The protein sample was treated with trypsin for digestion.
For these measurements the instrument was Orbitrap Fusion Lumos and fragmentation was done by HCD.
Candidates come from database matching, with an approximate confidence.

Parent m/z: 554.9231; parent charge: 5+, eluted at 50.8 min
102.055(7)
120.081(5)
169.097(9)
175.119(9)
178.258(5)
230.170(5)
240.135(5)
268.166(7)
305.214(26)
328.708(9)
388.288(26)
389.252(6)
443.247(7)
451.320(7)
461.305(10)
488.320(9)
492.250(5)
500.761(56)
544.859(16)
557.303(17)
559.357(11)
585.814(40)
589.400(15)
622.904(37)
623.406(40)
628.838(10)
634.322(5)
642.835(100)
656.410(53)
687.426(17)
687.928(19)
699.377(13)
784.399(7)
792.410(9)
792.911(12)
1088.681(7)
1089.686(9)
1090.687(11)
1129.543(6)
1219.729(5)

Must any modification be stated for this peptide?
Yes, a TMTpro tag on the N-terminus and a TMTpro tag on K14.

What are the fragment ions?
b9^2+ 642.835
b6^2+ 500.761
y6 656.410
b8^2+ 585.814
y9^2+ isotope 623.406
y9^2+ 622.904
whole tag 305.214
y10^2+ isotope 687.928
b7^2+ 557.303
y10^2+ 687.426
y7^2+ 544.859
int. GVK(tmtpro) 589.400
b10^2+ 699.377
b12^2+ isotope 792.911
y5 559.357
y1 175.119
y4 488.320
y6^2+ 328.708
b12^2+ 792.410
int. PA 169.097
imm. E 102.055
b5^2+ 443.247
int. PAV 268.166
y3 389.252
b9-NH3^2+ 634.322
b6-NH3^2+ 492.250

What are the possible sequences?
(tmtpro)-RSHAEDLGNLEGVK(tmtpro)PAVLTR
Estimated probability: 0.99
Alternatives: none

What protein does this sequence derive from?
Band 3 anion transport protein (Slc4a1, P04919), residues 175 to 194.

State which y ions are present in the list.
y1, y3, y4, y5, y6, y7, y9 and y10.

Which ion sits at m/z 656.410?
m/z 656.410 corresponds to y6, i.e. the last 6 residues (PAVLTR), charge 1+.